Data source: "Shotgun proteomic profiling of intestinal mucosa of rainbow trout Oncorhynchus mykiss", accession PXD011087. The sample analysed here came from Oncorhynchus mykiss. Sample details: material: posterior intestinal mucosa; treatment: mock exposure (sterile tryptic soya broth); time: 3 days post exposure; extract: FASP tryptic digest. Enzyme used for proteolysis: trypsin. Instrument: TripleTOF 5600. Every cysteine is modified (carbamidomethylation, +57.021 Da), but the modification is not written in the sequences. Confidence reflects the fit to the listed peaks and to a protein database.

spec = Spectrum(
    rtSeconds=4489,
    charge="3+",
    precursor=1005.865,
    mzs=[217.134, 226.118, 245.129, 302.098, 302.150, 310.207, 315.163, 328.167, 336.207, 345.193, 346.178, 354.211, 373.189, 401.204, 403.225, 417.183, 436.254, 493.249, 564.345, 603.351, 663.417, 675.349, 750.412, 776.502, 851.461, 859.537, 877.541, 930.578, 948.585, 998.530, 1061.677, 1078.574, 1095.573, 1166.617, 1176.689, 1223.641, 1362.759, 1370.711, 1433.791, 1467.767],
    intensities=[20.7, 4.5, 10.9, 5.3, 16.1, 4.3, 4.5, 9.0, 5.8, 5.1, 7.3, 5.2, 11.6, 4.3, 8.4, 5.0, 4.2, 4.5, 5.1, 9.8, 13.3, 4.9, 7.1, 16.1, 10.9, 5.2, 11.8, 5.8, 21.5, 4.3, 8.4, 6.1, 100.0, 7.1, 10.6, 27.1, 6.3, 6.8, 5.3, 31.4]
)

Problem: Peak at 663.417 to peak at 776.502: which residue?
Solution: The difference is 113.085, which corresponds to leucine or isoleucine (L/I), residue mass 113.084.

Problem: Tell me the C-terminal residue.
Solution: K (lysine).

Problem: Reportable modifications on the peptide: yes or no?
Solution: Negative.

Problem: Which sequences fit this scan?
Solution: KPQPIVLTALDADADPFGAPFTFSLAQGK
How sure: 99%

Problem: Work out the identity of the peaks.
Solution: {"b4-H2O++": 217.134, "int PQ": 226.118, "int PF": 245.129, "int DAD": 302.098, "int PFG": 302.150, "y3-NH3+": 315.163, "int PFT-H2O": 328.167, "b3-H2O+": 336.207, "int PFT": 346.178, "b3+": 354.211, "int PFGA": 373.189, "int TALD": 401.204, "y4+": 403.225, "int PQPI": 436.254, "b5+": 564.345, "y6+": 603.351, "b6+": 663.417, "y7+": 750.412, "b7+": 776.502, "y8+": 851.461, "b8-H2O+": 859.537, "b8+": 877.541, "b9-H2O+": 930.578, "b9+": 948.585, "y9+": 998.530, "b10+": 1061.677, "y10-NH3+": 1078.574, "y10+": 1095.573, "y11+": 1166.617, "b11+": 1176.689, "y12+": 1223.641, "b13+": 1362.759, "y13+": 1370.711, "b14+": 1433.791, "y14+": 1467.767}

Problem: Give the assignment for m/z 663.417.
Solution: You are looking at b6+ at m/z 663.417, which corresponds to the first 6 residues (KPQPIV), charge 1+.